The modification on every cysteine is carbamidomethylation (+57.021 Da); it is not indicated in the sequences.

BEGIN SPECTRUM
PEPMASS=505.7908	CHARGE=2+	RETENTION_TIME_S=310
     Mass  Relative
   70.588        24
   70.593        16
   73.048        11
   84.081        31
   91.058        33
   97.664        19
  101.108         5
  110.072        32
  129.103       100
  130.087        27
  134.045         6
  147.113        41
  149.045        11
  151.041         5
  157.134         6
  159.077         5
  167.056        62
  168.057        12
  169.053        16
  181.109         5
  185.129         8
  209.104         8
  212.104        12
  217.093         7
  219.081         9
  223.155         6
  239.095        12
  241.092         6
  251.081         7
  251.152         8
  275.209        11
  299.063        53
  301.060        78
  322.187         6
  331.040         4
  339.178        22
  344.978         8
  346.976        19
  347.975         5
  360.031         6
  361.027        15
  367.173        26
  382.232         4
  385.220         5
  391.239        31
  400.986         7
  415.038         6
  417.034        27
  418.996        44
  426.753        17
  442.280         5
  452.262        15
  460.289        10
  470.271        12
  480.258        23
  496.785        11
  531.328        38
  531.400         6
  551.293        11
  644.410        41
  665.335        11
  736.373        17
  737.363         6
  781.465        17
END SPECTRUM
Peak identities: y1+ +K 147.113, y2+ +K 275.209, y5+ +GGA 460.289, y6+ +A 531.328, y7+ +L 644.410, y8+ +H 781.465, y8++ 391.239, y9++ +A 426.753, y10++ +S 470.271, b2+ +AS 159.077, b4+ +AH 367.173, b5+ +L 480.258, b6+ +A 551.293, b8+ +GG 665.335, b9+ +A 736.373, y1-H2O+ 129.103, y1-NH3+ 130.087, b3-H2O+ 212.104, a4+ 339.178, a5+ 452.262, prec-H2O++ 496.785, int AHL 322.187, imm K-NH3 84.081, imm K 101.108, imm H 110.072
Top candidate: ASAHLAGGAKK
Certainty: confident, 99%
Next best: nothing close
Modified residues: none
Monoisotopic mass: 1009.5669 Da
Precursor error: +0.2 ppm
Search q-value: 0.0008

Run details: Enzymatic digestion was performed using trypsin. Instrument: Q Exactive Plus (fragmentation by HCD).